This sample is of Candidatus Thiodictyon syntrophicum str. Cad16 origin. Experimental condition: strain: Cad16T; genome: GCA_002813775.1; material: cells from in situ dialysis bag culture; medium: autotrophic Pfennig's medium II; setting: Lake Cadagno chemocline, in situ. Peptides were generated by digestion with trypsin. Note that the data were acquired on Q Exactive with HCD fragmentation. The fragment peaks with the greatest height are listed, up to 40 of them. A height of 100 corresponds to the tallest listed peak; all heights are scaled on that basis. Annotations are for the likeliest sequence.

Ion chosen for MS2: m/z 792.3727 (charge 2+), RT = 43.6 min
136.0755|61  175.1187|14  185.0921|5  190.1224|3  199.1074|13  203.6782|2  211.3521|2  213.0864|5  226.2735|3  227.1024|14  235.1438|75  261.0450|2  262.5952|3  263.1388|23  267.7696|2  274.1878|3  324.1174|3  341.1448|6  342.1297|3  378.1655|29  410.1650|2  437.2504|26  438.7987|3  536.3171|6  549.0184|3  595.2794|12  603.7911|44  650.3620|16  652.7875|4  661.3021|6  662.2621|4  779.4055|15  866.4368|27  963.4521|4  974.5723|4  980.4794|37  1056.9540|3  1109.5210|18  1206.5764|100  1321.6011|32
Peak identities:
mz,ion
136.0755,imm. Y
175.1187,y1
185.0921,internal-DP-CO
199.1074,internal-PE-CO
213.0864,internal-DP
227.1024,internal-PE
235.1438,a2
263.1388,b2
274.1878,y2
324.1174,internal-DPE-H2O
341.1448,internal-PEN
342.1297,internal-DPE
378.1655,b3
437.2504,y3
536.3171,y4
595.2794,y10-NH3^2
603.7911,y10^2
650.3620,y5
652.7875,y11-NH3^2
661.3021,y11^2
779.4055,y6
866.4368,y7
963.4521,y8-NH3
980.4794,y8
1109.5210,y9
1206.5764,y10
1321.6011,y11
Proposed sequence: YVDPENSENVYVR [0.99]
PTMs: none
Chemical formula: C69H102N18O25
Calculated monoisotopic mass: 1582.7264 Da
Error: +2.8 ppm
Explained intensity: 94%
Bond coverage: 11 of 12
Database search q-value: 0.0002
Neutral mass: 1582.731 Da